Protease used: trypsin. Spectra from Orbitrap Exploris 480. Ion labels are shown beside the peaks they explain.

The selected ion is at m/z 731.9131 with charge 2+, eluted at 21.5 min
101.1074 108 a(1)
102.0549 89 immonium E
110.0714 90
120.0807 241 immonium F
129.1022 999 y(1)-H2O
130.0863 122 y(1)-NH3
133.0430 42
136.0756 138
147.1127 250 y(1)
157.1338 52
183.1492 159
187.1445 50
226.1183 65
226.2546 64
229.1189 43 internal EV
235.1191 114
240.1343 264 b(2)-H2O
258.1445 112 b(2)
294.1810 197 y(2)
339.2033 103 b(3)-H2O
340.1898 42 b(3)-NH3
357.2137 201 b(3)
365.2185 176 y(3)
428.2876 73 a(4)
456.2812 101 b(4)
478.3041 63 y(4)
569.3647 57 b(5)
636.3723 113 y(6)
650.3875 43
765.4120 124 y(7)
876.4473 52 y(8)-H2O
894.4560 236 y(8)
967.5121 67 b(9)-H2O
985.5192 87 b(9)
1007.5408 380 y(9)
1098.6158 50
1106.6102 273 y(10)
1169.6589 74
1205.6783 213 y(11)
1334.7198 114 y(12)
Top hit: KEVVLEEGTIAFK (prob. 99%)
Modifications: none
Backbone bonds with an ion: 11 of 12
Neutral mass: 1461.812 Da
Residues the ladder does not order: G8-T9